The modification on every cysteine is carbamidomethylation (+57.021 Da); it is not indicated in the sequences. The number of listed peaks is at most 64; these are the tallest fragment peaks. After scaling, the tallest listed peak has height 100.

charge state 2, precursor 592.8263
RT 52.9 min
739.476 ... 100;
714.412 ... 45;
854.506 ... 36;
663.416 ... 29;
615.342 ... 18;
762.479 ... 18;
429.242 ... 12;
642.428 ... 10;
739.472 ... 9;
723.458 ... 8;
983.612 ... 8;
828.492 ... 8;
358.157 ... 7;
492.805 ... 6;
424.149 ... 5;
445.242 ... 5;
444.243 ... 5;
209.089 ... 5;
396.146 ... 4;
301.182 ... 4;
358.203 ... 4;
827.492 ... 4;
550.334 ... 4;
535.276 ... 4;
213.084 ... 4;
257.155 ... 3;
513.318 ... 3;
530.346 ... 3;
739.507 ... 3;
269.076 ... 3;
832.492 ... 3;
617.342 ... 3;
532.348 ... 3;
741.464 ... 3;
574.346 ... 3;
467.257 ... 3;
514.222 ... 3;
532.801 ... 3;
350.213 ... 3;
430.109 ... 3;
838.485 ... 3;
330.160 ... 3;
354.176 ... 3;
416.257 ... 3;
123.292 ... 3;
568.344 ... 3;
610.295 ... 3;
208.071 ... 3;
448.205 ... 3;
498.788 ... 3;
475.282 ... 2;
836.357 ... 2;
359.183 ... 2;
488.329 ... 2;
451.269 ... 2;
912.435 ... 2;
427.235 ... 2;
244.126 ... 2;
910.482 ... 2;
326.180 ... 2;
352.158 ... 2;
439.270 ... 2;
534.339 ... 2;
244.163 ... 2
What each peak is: y2 = 244.163 | y3 = 301.182 | y4 = 358.203 | y5 = 429.242 | y7 = 615.342 | y8 = 714.412 | y9 = 827.492 | b3 = 358.157 | a3 = 330.160
Suggested sequence: EDILVSVAGGPK
Confidence: firm, 99%
Other possibilities: none
Elemental formula: C52H89N13O18; Matched intensity: 21%; Bond coverage: 7 of 11; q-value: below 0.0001; Observed mass: 1183.638 Da; Order not shown by the fragments: E1-I3, S6-V7, P11-K12

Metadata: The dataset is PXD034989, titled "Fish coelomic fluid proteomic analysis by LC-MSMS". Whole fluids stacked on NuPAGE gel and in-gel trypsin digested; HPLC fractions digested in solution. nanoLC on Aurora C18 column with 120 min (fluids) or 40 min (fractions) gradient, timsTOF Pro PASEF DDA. The protease used was trypsin. MS/MS acquired on timsTOF Pro.